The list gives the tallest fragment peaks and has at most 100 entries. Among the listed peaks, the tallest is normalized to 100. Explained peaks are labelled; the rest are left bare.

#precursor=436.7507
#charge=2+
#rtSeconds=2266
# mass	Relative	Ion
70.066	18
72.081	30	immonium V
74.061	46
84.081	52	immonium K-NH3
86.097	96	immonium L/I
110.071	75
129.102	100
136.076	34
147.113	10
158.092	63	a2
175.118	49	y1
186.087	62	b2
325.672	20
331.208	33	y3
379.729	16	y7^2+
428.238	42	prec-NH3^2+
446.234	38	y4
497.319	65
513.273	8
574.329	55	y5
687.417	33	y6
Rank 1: NALKDVGR (secure)
Modifications: none
Formula: C36H65N13O12
Theoretical neutral mass: 871.4876 Da
Matched intensity: 60%
Bonds covered: 6 of 7
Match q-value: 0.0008
Source protein: SEC-C domain protein (PP_1114, Q88NU0)
Location: 40-47
Neutral mass: 871.487 Da
Residues the ladder does not order: V6-G7

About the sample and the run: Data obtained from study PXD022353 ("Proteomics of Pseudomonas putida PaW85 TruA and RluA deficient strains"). The sample material stems from Pseudomonas putida KT2440. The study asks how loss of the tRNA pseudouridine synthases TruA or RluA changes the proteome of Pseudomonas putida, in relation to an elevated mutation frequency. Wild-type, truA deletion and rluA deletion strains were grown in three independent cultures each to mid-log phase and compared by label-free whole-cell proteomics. The sample: strain: PaW85 (KT2440 isogenic); material: whole cells; genotype: rluA deletion; medium: M9 glucose + casamino acids; time: mid-log phase. The proteins underwent trypsin digestion. Instrument: LTQ Orbitrap XL.